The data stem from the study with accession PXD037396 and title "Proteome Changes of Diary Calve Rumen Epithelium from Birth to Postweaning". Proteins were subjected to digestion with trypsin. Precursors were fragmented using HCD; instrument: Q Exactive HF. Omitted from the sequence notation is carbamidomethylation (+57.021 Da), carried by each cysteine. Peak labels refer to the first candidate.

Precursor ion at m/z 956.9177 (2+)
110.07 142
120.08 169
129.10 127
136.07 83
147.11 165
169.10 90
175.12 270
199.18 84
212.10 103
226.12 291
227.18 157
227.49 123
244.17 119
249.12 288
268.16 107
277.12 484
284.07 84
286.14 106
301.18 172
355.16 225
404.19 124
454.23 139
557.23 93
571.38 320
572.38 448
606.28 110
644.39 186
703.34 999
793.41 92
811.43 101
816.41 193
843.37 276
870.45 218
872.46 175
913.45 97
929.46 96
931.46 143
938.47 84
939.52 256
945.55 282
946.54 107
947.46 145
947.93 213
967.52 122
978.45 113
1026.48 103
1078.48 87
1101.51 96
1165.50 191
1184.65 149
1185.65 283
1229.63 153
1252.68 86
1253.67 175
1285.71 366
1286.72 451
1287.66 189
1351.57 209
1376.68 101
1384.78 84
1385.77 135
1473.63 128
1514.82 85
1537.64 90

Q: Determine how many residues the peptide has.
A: Length: 17 residues.

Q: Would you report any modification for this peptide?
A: Yes, this peptide has oxidation on M9.

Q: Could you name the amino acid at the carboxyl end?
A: K, lysine.

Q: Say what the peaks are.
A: 120.08 -> F immonium, 129.10 -> y1-H2O, 147.11 -> y1, 249.12 -> a2, 277.12 -> b2, 286.14 -> int EVG, 557.23 -> int PCGLE, 606.28 -> y5, 703.34 -> y6, 816.41 -> y7, 913.45 -> y8-H2O, 931.46 -> y8, 947.93 -> p-H2O^2, 1078.48 -> y9, 1101.51 -> y10-CH4SO, 1165.50 -> y10, 1351.57 -> y12, 1473.63 -> y14-CH4SO, 1537.64 -> y14

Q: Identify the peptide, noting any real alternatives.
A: FEVGEGESM[Oxidation]DLPCGLEK
Confidence: 0.99
Runners-up: n/a

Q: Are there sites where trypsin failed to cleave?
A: No missed cleavages.